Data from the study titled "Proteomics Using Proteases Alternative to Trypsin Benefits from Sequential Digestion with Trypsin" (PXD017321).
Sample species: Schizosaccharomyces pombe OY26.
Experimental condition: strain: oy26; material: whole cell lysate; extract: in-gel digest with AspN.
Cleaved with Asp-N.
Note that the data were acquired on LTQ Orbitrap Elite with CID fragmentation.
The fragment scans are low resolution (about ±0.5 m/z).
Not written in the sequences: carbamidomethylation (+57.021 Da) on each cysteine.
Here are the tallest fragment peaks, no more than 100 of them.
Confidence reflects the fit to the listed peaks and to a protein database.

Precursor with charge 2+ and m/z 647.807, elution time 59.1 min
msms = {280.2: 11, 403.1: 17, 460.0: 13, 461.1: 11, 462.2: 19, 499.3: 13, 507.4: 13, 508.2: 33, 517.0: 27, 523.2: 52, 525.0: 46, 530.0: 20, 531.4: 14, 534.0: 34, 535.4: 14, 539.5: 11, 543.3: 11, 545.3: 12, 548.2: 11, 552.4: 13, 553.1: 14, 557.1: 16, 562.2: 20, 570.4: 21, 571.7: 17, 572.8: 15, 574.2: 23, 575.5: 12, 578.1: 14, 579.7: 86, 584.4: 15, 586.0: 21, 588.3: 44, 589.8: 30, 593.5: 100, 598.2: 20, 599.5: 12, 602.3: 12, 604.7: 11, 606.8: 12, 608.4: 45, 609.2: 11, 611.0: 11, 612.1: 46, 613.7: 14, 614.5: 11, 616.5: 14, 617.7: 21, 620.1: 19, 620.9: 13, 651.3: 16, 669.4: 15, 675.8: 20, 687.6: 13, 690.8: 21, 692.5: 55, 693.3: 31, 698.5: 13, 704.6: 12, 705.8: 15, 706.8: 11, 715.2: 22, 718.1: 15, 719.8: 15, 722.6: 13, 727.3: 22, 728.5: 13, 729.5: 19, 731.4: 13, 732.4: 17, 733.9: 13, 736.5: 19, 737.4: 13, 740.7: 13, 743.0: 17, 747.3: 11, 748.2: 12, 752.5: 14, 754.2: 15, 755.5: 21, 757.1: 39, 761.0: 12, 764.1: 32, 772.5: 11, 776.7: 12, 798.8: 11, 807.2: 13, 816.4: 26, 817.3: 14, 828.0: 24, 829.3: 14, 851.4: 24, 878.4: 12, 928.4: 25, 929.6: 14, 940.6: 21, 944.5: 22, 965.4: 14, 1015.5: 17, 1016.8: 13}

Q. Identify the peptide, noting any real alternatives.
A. DLTNSLQRSCT
Estimated confidence: 99%

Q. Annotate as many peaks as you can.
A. 280.2 is y2, 523.2 is y4, 651.3 is y5, 764.1 is y6, 851.4 is y7, 965.4 is y8, 534.0 is y9(2+), 928.4 is b8, 1015.5 is b9, 508.2 is b9(2+), 588.3 is b10(2+), 929.6 is b8 isotope

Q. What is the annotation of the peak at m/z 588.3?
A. The signal at m/z 588.3 is annotated b10(2+): the first 10 residues (DLTNSLQRSC), charge 2+.

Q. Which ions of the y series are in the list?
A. y2, y4, y5, y6, y7, y8 and y9.

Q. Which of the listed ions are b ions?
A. b8, b9 and b10.

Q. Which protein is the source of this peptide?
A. Uncharacterized protein C19F5.03 (SPBC19F5.03, O60162), residues 122 to 132.